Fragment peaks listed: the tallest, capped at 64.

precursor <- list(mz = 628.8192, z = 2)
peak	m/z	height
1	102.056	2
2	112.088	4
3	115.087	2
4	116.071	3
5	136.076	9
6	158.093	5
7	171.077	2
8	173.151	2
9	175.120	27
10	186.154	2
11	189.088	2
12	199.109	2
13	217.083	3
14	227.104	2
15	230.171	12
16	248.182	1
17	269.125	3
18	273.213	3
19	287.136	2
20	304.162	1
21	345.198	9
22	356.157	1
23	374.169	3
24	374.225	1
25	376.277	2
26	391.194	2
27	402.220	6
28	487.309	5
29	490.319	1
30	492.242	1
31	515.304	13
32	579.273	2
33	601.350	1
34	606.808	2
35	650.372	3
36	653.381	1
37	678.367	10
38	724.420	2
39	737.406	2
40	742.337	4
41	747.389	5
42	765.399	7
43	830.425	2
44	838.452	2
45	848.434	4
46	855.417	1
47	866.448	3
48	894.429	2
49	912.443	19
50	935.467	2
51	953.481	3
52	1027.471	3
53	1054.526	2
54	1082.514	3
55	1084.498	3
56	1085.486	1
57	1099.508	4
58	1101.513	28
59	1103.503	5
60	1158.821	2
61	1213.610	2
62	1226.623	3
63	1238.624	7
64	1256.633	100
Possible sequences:
#1 (tmt)-DGLYSTSER [secure]
PTMs: a TMT 6/10/11-plex tag on the N-terminus
Elemental formula: C50[13C]4H86N13[15N]O20
Calculated monoisotopic mass: 1255.6247 Da
Bonds covered: 8 of 8
Organism: Cupriavidus necator
Measured neutral mass: 1255.624 Da
Residues the ladder does not order: none
Peak annotations: 102.056 is imm(E), 112.088 is imm(R-NH3), 136.076 is imm(Y), 158.093 is y1-NH3, 175.120 is y1, 230.171 is whole tag, 287.136 is y2-NH3, 304.162 is y2, 345.198 is b1, 374.169 is y3-NH3, 374.225 is a2, 391.194 is y3, 402.220 is b2, 487.309 is a3, 492.242 is y4, 515.304 is b3, 579.273 is y5, 650.372 is a4, 678.367 is b4, 737.406 is a5, 742.337 is y6, 747.389 is b5-H2O, 765.399 is b5, 838.452 is a6, 848.434 is b6-H2O, 855.417 is y7, 866.448 is b6, 894.429 is y8-H2O, 912.443 is y8, 935.467 is b7-H2O, 953.481 is b7, 1054.526 is a8, 1082.514 is b8, 1256.633 is precursor

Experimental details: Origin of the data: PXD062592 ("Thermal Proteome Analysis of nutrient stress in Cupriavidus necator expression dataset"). The biological source of the sample is Cupriavidus necator H16. Recorded for this sample: strain: H16; material: cells. The sample was digested using trypsin. Analysis was carried out on Q Exactive. Processing: isotope clusters collapsed and converted to charge 1; other peaks left as measured.